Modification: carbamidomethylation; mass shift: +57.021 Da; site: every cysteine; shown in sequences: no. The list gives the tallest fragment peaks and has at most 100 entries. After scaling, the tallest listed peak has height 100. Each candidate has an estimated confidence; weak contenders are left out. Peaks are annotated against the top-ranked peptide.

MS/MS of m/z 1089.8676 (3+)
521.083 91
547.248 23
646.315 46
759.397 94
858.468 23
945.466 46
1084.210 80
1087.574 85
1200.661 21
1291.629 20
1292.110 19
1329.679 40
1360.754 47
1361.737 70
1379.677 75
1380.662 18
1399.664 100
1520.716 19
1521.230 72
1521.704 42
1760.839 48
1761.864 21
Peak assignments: y4 = 547.248, y5 = 646.315, y6 = 759.397, y7 = 858.468, b9 = 945.466, p-NH3 3+ = 1084.210, y9 = 1087.574, y10 = 1200.661, y23 2+ = 1291.629, y11 = 1329.679, b13 = 1379.677, y25 2+ = 1399.664, y27 2+ = 1520.716, y15 = 1760.839
Hits:
#1 KVEISESGDSSFIKGDQMELTQVLVENER, fairly confident
Modifications: none
Chemical formula: C138H227N37O52S
Theoretical neutral mass: 3266.5977 Da
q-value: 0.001
Protein: DNA-directed RNA polymerase subunit beta' (rpoC, Q88QP1)
Protein positions: 1263-1291
Organism: Pseudomonas putida
Precursor neutral mass: 3266.581 Da

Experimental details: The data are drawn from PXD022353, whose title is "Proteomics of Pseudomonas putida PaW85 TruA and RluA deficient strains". The sample was obtained from Pseudomonas putida KT2440. The sample: strain: PaW85 (KT2440 isogenic); material: whole cells; genotype: wild type; medium: M9 glucose + casamino acids; time: mid-log phase. The digesting enzyme was trypsin. The measurements were made on LTQ Orbitrap XL.